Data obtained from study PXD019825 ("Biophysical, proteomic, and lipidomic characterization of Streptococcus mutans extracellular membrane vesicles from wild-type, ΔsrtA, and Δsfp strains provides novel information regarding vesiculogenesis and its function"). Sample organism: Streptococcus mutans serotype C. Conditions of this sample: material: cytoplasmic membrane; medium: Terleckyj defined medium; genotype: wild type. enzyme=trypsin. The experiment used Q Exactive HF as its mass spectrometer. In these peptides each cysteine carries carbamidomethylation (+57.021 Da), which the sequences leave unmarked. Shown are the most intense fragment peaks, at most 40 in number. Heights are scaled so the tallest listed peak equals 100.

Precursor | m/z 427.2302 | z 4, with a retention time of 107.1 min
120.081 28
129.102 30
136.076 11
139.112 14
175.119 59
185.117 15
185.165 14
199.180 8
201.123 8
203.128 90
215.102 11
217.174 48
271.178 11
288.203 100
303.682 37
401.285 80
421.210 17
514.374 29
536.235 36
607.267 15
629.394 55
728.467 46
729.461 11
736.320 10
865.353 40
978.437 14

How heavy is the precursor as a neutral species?
That works out to 1704.892 Da: (m/z − 1.00728) × 4.

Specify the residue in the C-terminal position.
Arginine, written R.

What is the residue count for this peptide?
The peptide has 14 residues.

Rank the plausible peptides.
KYEDAEEIVDLLIR
Conf.: very high, 99%

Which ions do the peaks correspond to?
175.119	y1
288.203	y2
401.285	y3
514.374	y4
629.394	y5
728.467	y6
421.210	b3
536.235	b4
607.267	b5
736.320	b6
865.353	b7
978.437	b8
271.178	y2-NH3
215.102	internal VD
136.076	imm. Y

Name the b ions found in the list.
b3, b4, b5, b6, b7 and b8.

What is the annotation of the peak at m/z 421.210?
m/z 421.210: b3, the first 3 residues (KYE), charge 1+.

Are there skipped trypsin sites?
1 missed: after K1.